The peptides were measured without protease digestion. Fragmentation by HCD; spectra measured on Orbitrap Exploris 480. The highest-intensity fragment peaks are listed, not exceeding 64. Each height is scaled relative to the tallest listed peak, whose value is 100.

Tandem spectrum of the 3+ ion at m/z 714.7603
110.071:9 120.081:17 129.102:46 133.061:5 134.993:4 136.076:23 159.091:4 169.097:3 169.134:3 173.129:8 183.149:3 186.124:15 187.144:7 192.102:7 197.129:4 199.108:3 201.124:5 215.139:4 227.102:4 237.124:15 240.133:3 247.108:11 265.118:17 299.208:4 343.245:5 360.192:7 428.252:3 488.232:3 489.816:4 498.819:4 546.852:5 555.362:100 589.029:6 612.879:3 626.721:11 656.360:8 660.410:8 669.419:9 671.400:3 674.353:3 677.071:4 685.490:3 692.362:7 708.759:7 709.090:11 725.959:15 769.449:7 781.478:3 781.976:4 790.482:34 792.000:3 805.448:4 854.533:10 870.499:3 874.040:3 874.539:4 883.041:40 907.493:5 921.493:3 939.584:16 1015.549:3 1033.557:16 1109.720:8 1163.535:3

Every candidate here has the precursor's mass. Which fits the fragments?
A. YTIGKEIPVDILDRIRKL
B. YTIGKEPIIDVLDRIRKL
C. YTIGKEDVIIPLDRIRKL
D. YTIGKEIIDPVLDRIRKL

D, peptide YTIGKEIIDPVLDRIRKL. b and y ion matches: 11 for A, 9 for B, 9 for C and 15 for D.

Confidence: secure, 99%
Peaks accounted for: 136.076 [imm(Y)]; 169.134 [internal-PV-CO]; 186.124 [internal-GK]; 187.144 [internal-TI-CO]; 197.129 [internal-PV]; 215.139 [internal-TI]; 237.124 [a2]; 247.108 [b2-H2O]; 265.118 [b2]; 299.208 [internal-IGK]; 343.245 [y5^2]; 360.192 [b3-H2O]; 428.252 [internal-IGKE]; 546.852 [y9-NH3^2]; 555.362 [y9^2]; 589.029 [y15^3]; 612.879 [y10^2]; 626.721 [y16^3]; 660.410 [y11-H2O^2]; 669.419 [y11^2]; 674.353 [b6-H2O]; 685.490 [y5]; 692.362 [b6]; 708.759 [prec-H2O^3]; 709.090 [prec-NH3^3]; 725.959 [y12^2]; 781.478 [y13-H2O^2]; 781.976 [y13-NH3^2]; 790.482 [y13^2]; 805.448 [b7]; 854.533 [y14^2]; 874.040 [y15-H2O^2]; 874.539 [y15-H2O^2 M+1]; 883.041 [y15^2]; 939.584 [y16^2]; 1015.549 [b9-H2O]; 1033.557 [b9]; 1109.720 [y9]